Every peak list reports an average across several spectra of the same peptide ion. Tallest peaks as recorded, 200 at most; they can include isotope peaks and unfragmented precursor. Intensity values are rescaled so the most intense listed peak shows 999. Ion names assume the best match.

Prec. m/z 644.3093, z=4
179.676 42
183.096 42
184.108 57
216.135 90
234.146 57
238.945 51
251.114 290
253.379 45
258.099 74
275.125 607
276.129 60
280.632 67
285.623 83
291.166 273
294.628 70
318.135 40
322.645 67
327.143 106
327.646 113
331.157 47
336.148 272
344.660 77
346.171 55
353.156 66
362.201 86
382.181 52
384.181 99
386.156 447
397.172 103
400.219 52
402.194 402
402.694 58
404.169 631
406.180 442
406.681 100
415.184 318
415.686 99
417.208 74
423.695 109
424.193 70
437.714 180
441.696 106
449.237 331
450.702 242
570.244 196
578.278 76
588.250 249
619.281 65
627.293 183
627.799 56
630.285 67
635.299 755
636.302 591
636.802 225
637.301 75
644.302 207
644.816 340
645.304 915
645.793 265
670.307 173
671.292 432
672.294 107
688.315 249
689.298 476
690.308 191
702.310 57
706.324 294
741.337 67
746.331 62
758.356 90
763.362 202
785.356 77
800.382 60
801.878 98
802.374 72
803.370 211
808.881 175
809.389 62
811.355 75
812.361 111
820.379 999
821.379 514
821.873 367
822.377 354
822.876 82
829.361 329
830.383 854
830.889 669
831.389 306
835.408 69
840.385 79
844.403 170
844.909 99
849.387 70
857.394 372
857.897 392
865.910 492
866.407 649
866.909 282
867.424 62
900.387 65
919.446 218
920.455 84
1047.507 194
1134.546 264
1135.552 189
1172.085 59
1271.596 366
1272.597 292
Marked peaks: 216.14 = y2-H2O, 234.15 = y2, 251.11 = b4++, 275.13 = b2, 276.13 = b2 isotope, 280.63 = y6-H2O++, 285.62 = b5-H2O++, 291.17 = y3, 294.63 = b5++, 336.15 = b6-H2O++, 353.16 = int. HSQ, 362.20 = y4, 382.18 = y8++, 386.16 = b3-H2O, 404.17 = b3, 415.18 = int. EPST, 449.24 = y5, 570.24 = b5-H2O, 578.28 = y6, 588.25 = b5, 627.29 = y13-H2O++, 627.80 = y13-H2O++ isotope, 635.30 = y7, 636.30 = y7 isotope, 637.30 = y7 2nd isotope, 644.30 = prec++++, 671.29 = b6-H2O, 672.29 = b6-H2O isotope, 689.30 = b6, 690.31 = b6 isotope, 746.33 = y8-NH3, 763.36 = y8, 820.38 = y9, 821.38 = y9 isotope, 822.38 = y9 2nd isotope, 919.45 = y10, 920.46 = y10 isotope, 1047.51 = y11, 1134.55 = y12, 1135.55 = y12 isotope, 1271.60 = y13, 1272.60 = y13 isotope
Proposed sequence: HHEPSTRAGSSRHSQVGQGESAGSK
Match confidence: 99%
Elemental formula: C102H164N40O39; Bonds covered: 17 of 24

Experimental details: Derived from Escherichia coli. Acquired with HCD fragmentation.